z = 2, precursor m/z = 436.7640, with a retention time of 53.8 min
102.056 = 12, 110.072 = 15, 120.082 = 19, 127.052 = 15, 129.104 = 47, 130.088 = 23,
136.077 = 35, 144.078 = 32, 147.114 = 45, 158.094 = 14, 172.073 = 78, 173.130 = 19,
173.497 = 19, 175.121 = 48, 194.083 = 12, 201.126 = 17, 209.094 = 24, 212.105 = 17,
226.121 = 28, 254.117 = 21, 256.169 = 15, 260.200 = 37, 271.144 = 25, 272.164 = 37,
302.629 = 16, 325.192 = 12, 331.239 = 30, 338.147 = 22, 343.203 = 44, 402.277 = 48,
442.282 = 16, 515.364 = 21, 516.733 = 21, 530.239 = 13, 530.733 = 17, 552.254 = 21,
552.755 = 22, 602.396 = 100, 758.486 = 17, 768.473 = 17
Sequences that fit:
  NGVSLAALK: 99%
Modifications: none
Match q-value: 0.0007
Measured neutral mass: 871.513 Da
Peak labels: 147.114 y1; 260.200 y2; 331.239 y3; 402.277 y4; 515.364 y5; 602.396 y6; 758.486 y8; 172.073 b2; 271.144 b3; 129.104 y1-H2O; 130.088 y1-NH3; 254.117 b3-NH3; 144.078 a2; 173.130 internal SL-CO; 201.126 internal SL; 256.169 internal LAA; 272.164 internal SLA; 343.203 internal SLAA

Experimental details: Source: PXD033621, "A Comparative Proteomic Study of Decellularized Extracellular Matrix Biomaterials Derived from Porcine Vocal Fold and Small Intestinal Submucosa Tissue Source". The biological source of the sample is Sus scrofa. Sample details: material: small intestinal submucosa; treatment: decellularized (commercial). Protease for the digest: trypsin. The measurements were made on Orbitrap Fusion.